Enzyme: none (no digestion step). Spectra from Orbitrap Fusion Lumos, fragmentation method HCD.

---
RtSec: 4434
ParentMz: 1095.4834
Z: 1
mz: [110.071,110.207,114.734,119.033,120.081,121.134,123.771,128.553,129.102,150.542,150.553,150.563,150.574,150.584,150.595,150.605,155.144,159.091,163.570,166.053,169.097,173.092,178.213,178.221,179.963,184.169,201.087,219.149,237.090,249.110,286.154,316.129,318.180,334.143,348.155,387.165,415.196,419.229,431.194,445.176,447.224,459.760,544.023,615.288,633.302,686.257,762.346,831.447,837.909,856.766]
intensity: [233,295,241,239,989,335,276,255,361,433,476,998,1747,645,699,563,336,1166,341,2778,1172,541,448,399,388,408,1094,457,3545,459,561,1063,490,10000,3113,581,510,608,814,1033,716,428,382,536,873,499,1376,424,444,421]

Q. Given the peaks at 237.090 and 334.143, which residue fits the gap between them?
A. Measured gap 97.053 versus residue mass 97.053: a match to proline (P).

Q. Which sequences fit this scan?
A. {"EAFVWEPAM(+15.99)": "99%"}

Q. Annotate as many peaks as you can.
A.
ion	m/z
y1+	166.053
y2+	237.090
y3+	334.143
b2+	201.087
b3+	348.155
b4+	447.224
b5+	633.302
b6+	762.346
y3-H2O+	316.129
y4-H2O+	445.176
b5-H2O+	615.288
a2+	173.092
a4+	419.229
int. PA	169.097
int. VW	286.154
int. AFV	318.180
int. VWE	415.196
immonium F	120.081
immonium W	159.091

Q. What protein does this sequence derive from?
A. T-complex protein 1 subunit eta (CCT7, Q99832), residues 489 to 497.

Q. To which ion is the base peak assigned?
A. Peak m/z 334.143 -> y3+: the last 3 residues (PAM), charge 1+.